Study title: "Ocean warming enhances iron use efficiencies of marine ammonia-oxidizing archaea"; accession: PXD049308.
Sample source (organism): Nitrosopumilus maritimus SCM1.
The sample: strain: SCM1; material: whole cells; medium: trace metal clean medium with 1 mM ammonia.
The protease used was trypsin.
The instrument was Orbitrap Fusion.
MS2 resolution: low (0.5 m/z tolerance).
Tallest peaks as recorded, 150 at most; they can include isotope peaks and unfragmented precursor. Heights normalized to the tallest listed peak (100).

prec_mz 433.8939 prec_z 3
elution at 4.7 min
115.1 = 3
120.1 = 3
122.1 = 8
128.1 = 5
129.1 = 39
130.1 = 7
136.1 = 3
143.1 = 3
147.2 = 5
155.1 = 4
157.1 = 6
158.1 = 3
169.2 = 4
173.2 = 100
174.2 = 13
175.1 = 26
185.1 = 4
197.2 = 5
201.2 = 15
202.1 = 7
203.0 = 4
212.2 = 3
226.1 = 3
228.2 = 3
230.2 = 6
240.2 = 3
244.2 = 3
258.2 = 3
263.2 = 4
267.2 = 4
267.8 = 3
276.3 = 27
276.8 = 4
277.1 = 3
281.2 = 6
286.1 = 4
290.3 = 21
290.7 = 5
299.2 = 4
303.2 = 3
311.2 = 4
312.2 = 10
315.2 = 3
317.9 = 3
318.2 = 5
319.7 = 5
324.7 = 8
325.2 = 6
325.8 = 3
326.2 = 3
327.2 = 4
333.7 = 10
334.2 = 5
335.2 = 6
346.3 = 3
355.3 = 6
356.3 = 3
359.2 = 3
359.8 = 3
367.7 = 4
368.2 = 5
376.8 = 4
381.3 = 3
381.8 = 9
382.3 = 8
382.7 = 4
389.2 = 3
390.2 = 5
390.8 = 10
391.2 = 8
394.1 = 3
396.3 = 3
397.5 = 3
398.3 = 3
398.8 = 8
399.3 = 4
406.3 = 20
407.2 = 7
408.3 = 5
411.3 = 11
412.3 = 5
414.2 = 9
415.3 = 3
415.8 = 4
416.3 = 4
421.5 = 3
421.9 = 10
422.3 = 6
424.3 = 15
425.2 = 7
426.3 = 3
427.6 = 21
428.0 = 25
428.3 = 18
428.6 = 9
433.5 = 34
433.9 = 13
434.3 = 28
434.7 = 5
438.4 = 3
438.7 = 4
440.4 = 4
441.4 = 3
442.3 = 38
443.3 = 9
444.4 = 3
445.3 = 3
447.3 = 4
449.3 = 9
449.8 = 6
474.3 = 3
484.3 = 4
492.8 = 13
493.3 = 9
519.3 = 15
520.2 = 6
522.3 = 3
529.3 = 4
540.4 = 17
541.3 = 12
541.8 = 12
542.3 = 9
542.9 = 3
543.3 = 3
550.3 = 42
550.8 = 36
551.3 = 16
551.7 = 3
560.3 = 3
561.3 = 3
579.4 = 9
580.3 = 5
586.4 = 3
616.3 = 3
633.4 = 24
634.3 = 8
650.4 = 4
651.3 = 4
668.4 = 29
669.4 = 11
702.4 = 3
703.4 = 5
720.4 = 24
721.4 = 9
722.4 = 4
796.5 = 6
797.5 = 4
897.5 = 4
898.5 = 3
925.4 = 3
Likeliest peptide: SIDSTKQEVHR - almost certain, 99%
Modifications: none
Calculated monoisotopic mass: 1298.6579 Da
Error: +1.5 ppm
Intensity explained: 26%
From protein: Transcriptional regulator protein-like protein (Nmar_1014, A9A3H8)
Residues: 40-50
Stretches of unproven order: S1-I2
What each peak is: 173.2 is a2, 550.3 is y9²⁺, 668.4 is y5, 175.1 is y1, 428.0 is p-H2O³⁺, 540.4 is y4, 201.2 is b2, 492.8 is y8²⁺, 411.3 is y3, 669.4 is y5 M+1, 312.2 is y2, 449.3 is y7²⁺, 398.8 is y6²⁺, 796.5 is y6, 797.5 is y6 M+1, 897.5 is y7